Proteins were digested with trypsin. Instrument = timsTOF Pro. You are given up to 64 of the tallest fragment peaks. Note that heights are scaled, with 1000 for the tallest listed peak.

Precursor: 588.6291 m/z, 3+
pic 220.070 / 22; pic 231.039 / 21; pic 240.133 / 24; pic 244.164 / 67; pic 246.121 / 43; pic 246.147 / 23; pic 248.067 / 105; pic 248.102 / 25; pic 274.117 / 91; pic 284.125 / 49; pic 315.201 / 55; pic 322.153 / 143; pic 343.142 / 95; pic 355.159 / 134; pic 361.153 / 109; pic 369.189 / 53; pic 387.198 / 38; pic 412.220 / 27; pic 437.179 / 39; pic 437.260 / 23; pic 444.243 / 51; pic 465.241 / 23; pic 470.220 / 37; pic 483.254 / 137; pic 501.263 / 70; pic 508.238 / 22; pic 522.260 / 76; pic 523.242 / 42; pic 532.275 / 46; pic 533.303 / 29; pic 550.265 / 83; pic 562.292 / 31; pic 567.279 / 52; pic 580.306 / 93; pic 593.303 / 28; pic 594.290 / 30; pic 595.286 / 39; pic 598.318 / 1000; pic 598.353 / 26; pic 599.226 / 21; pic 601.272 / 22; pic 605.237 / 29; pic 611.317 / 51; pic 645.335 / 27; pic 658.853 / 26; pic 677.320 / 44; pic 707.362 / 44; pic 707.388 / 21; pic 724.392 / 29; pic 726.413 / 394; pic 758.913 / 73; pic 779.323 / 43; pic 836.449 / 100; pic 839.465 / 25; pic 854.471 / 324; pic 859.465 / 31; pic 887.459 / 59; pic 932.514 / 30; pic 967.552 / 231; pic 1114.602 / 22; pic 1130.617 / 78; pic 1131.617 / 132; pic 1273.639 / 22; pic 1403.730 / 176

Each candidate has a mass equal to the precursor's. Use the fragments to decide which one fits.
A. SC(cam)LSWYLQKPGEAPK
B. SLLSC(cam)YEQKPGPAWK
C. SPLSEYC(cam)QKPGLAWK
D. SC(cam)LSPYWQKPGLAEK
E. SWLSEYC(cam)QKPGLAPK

SC(cam)LSWYLQKPGEAPK (A). How many b and y ions does each candidate match? 14 for A, 0 for B, 1 for C, 5 for D and 4 for E.

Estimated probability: 99%
Peak annotations: y2 244.16 | int. SW-CO 246.12 | b2 248.07 | int. SW 274.12 | int. PGE 284.13 | y3 315.20 | b3-H2O 343.14 | int. PGEA 355.16 | b3 361.15 | int. LSW-H2O 369.19 | int. LSW 387.20 | int. KPGE 412.22 | int. SWY 437.18 | y4 444.24 | y5-H2O 483.25 | y5 501.26 | int. YLQK 533.30 | int. LSWY 550.27 | y6-H2O 580.31 | y6 598.32 | y11(2+) 658.85 | y7 726.41 | y13(2+) 758.91 | b6-H2O 779.32 | y8 854.47 | y9 967.55 | y10 1130.62 | y12 1403.73